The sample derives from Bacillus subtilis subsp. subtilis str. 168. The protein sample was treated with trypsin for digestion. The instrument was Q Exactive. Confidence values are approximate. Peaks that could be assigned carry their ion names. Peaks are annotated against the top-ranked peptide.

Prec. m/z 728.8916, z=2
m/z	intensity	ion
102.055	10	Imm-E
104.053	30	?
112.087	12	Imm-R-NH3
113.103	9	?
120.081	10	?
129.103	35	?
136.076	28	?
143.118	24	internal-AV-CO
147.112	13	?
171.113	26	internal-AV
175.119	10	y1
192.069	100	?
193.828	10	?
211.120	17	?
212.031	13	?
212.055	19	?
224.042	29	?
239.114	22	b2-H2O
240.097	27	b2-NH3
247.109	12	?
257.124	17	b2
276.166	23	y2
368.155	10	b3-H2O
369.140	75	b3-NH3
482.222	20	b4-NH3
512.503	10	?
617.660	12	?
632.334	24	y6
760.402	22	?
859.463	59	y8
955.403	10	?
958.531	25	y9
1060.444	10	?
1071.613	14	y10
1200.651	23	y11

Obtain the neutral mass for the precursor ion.
1455.769 Da, found by subtracting 1.00728 from the m/z and multiplying the difference by 2.

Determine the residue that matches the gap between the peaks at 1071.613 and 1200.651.
The distance between the peaks is 129.038, which fits the residue mass of glutamate (E), 129.043.

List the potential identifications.
  QQEIVVQGAVETR, 0.99

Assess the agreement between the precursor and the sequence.
Theory gives m/z 728.8914; the error is then +0.3 ppm.